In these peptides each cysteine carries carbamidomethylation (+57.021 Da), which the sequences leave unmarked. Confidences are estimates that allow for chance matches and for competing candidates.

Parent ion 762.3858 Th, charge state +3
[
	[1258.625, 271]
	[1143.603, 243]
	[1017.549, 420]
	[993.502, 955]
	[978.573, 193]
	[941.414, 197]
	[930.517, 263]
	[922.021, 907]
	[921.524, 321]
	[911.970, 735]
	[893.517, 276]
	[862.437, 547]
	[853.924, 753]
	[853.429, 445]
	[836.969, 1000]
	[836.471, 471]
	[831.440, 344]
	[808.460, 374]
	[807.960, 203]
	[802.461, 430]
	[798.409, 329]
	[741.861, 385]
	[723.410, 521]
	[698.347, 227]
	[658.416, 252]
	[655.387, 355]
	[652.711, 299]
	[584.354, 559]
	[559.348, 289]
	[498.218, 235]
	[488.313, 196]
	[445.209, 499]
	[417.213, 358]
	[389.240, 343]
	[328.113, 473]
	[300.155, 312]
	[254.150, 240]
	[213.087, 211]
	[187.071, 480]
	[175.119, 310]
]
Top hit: EGIYVQLSHN[Deamidated]GDGQQVAVLEK
Assignment confidence: 0.98
Modified residues: deamidation on N10; Molecular formula: C99H157N27O35; Explained intensity: 45%; Cleavages seen: 13 of 20; Observed mass: 2284.136 Da
Matched peaks:
m/z 187.071: b2+
m/z 300.155: b3+
m/z 389.240: y3+
m/z 445.209: b4-H2O+
m/z 488.313: y4+
m/z 559.348: y5+
m/z 658.416: y6+
m/z 698.347: y13++
m/z 741.861: y14++
m/z 798.409: y15++
m/z 853.429: y16-H2O++
m/z 853.924: y16-NH3++
m/z 862.437: y16++
m/z 911.970: y17++
m/z 993.502: y18++
m/z 1143.603: y11+
m/z 1258.625: y12+

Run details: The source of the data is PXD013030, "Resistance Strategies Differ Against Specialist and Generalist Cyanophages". Sample conditions: organism: Synechococcus; treatment: cyanophage infection. Digestion of the proteins employed trypsin. The instrument was Q Exactive, and the fragmentation method was HCD.